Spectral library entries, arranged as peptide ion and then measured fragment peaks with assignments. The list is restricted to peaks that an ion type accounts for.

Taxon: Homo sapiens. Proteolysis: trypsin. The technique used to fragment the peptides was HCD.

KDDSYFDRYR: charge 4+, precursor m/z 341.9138
• 112.088	2 = imm(R-NH3)
• 120.082	40 = imm(F)
• 136.077	73 = imm(Y)
• 158.093	2 = y1-NH3
• 175.120	9 = y1
• 214.594	2 = b4-H2O^2
• 226.120	5 = b2-H2O
• 227.104	2 = b2-NH3
• 235.109	2 = int. FD-CO
• 239.133	2 = y3-NH3^2
• 244.131	8 = b2
• 247.647	24 = y3^2
• 263.104	1 = int. FD
• 296.648	2 = y4-NH3^2
• 305.160	18 = y4^2
• 321.156	2 = y2-NH3
• 338.184	8 = y2
• 359.158	8 = b3
• 370.182	7 = y5-NH3^2
• 378.695	100 = y5^2
• 419.208	3 = int. FDR
• 428.180	12 = b4-H2O
• 446.191	9 = b4
• 460.228	18 = y6^2
• 477.260	6 = y3-NH3
• 503.744	2 = y7^2
• 582.268	2 = int. YFDR
• 592.288	20 = y4-NH3
• 739.355	3 = y5-NH3
Posterior probability: 0.99

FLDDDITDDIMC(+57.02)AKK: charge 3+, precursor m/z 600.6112
• 120.081	100 = imm(F)
• 129.102	5 = y1-H2O
• 130.086	4 = y1-NH3
• 147.112	6 = y1
• 200.139	2 = int. AK
• 201.124	8 = int. LD-CO
• 203.066	2 = int. DD-CO
• 229.118	6 = int. LD
• 231.062	9 = int. DD
• 233.165	62 = a2
• 261.160	13 = b2
• 275.209	5 = y2
• 330.168	2 = int. DIT
• 332.109	2 = int. TDD
• 344.147	4 = int. LDD
• 346.089	48 = int. DDD
• 346.244	6 = y3
• 360.169	1 = int. C(+57.02)AK
• 375.704	3 = y6^2
• 376.185	2 = b3
• 433.219	2 = y7^2
• 445.194	2 = int. DDIT
• 459.172	17 = int. LDDD
• 490.729	3 = y8^2
• 491.214	2 = b4
• 506.276	16 = y4
• 541.256	9 = y9^2
• 597.797	7 = y10^2
• 606.241	7 = b5
• 637.317	21 = y5
• 655.311	7 = y11^2
• 712.828	7 = y12^2
• 719.323	2 = b6
• 750.401	10 = y6
• 761.335	2 = y13-H2O^2
• 770.337	36 = y13^2
• 817.867	2 = y14-H2O^2
• 826.878	11 = y14^2
• 865.428	11 = y7
• 980.457	25 = y8
• 1063.499	5 = y9-H2O
• 1081.501	58 = y9
• 1194.585	5 = y10
Posterior probability: 0.99

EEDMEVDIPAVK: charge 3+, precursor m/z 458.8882
• 102.056	26 = a1
• 104.054	8 = imm(M)
• 129.103	42 = y1-H2O
• 130.087	27 = y1-NH3
• 141.102	9 = int. PA-CO
• 147.113	50 = y1
• 169.098	40 = int. PA
• 187.108	7 = int. VD-CO
• 201.124	20 = int. EV-CO
• 207.639	20 = y4^2
• 215.103	7 = int. VD
• 219.080	10 = int. DM-CO
• 229.119	10 = int. EV
• 241.082	14 = b2-H2O
• 246.182	23 = y2
• 247.075	7 = int. DM
• 259.093	8 = b2
• 261.091	10 = int. ME
• 268.166	30 = int. PAV
• 317.219	10 = y3
• 356.110	37 = b3-H2O
• 374.120	21 = b3
• 376.115	13 = int. EDM
• 414.272	100 = y4
• 487.151	10 = b4-H2O
• 505.161	6 = b4
• 527.357	18 = y5
• 616.189	6 = b5-H2O
• 634.199	12 = b5
• 642.384	36 = y6
• 741.448	6 = y7
Posterior probability: 0.99

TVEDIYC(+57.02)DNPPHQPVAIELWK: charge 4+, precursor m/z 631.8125
• 101.071	11 = imm(Q)
• 102.056	23 = imm(E)
• 129.103	27 = y1-H2O
• 130.086	15 = y1-NH3
• 133.043	14 = imm(C(cam))
• 136.076	100 = imm(Y)
• 147.113	42 = y1
• 159.092	33 = imm(W)
• 173.129	86 = a2
• 197.129	5 = int. PV
• 201.124	46 = b2
• 215.140	16 = int. IE-CO
• 229.119	11 = int. VE
• 243.133	10 = int. IE
• 245.076	16 = int. ED
• 333.190	12 = y2
• 445.192	16 = b4
• 446.276	9 = y3
• 460.232	11 = int. PPHQ
• 558.278	11 = b5
• 575.318	12 = y4
• 659.369	9 = y11^2
• 707.896	56 = y12^2
• 759.436	13 = y6
• 764.912	10 = y13^2
• 902.444	8 = y15^2
• 955.566	16 = y8
Posterior probability: 0.99

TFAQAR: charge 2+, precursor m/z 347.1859
• 120.081	15 = imm(F)
• 158.094	3 = y1-NH3
• 175.119	8 = y1
• 191.117	3 = int. FA-CO
• 200.103	4 = int. AQ
• 219.113	2 = int. FA
• 221.128	79 = a2
• 229.129	5 = y2-NH3
• 246.155	4 = y2
• 249.122	8 = b2
• 296.664	2 = y5^2
• 357.186	2 = y3-NH3
• 374.213	12 = y3
• 428.224	4 = y4-NH3
• 445.251	100 = y4
• 592.318	17 = y5
Posterior probability: 0.99